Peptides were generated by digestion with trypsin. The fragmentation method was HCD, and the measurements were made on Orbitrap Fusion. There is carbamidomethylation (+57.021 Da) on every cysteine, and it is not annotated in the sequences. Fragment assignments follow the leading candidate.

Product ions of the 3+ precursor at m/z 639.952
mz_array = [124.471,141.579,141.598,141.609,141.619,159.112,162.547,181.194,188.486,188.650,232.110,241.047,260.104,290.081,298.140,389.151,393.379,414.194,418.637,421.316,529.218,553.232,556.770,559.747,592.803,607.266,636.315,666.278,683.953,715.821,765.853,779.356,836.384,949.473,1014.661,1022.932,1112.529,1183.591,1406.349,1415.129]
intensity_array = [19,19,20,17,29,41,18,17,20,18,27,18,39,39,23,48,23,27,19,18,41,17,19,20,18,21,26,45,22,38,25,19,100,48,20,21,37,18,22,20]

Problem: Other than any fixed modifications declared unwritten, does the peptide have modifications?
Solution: Yes, the peptide is modified: a heavy SILAC label on R16.

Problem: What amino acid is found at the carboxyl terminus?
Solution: R (arginine).

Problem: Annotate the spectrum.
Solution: {"y(3)": 414.194, "y(4)": 529.218, "y(5)": 666.278, "y(6)": 779.356, "y(7)": 836.384, "y(8)": 949.473, "y(9)": 1112.529, "y(9)++": 556.770, "y(10)": 1183.591, "y(12)++": 715.821, "b(2)": 260.104, "b(3)": 389.151, "a(2)": 232.110, "internal-CE": 290.081}

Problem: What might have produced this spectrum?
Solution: VCEVCSAYLGLHDNDR[+10.0083] [confident]

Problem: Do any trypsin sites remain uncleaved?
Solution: None were missed.

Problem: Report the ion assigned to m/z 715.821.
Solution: The peak at m/z 715.821 is y(12)++: the last 12 residues (CSAYLGLHDNDR), charge 2+.